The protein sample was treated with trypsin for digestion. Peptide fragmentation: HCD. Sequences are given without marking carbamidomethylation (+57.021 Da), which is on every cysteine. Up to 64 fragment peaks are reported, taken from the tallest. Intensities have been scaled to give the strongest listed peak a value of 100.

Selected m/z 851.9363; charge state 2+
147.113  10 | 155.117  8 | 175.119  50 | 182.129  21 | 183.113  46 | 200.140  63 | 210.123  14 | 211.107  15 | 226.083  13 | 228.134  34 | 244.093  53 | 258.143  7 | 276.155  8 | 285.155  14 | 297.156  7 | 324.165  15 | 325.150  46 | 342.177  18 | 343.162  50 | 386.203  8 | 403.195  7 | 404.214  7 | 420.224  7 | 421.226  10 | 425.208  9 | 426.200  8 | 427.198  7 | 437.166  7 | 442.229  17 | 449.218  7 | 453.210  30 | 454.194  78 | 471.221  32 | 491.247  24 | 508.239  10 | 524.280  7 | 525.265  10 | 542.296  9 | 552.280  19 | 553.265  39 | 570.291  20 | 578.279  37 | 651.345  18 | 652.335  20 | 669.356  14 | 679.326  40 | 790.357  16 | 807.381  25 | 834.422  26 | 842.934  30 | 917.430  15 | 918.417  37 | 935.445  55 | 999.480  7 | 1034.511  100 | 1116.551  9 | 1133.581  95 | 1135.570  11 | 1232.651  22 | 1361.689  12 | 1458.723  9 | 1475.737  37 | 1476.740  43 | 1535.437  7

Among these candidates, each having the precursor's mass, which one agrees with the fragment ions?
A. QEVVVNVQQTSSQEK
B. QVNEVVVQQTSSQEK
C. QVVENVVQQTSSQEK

B, which is QVNEVVVQQTSSQEK. Matched b and y ions stand at 10 for A, 18 for B and 14 for C.

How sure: very strong, 99%
Marked peaks: y1 at 147.11 | a2 at 200.14 | b2-H2O at 210.12 | b2-NH3 at 211.11 | int NE-H2O at 226.08 | b2 at 228.13 | int NE at 244.09 | y2-H2O at 258.14 | y2 at 276.16 | b3-H2O at 324.17 | b3-NH3 at 325.15 | b3 at 342.18 | int VNE at 343.16 | y3-H2O at 386.20 | y3 at 404.21 | int VNEV at 442.23 | b4-H2O at 453.21 | b4-NH3 at 454.19 | b4 at 471.22 | y4 at 491.25 | a5 at 542.30 | b5-H2O at 552.28 | b5-NH3 at 553.27 | b5 at 570.29 | y5 at 578.28 | b6-H2O at 651.35 | b6-NH3 at 652.34 | b6 at 669.36 | y6 at 679.33 | y7-NH3 at 790.36 | y7 at 807.38 | parent-H2O++ at 842.93 | y8-H2O at 917.43 | y8-NH3 at 918.42 | y8 at 935.45 | y9 at 1034.51 | y10-NH3 at 1116.55 | y10 at 1133.58 | y11 at 1232.65 | y12 at 1361.69 | y13 at 1475.74 | y13 isotope at 1476.74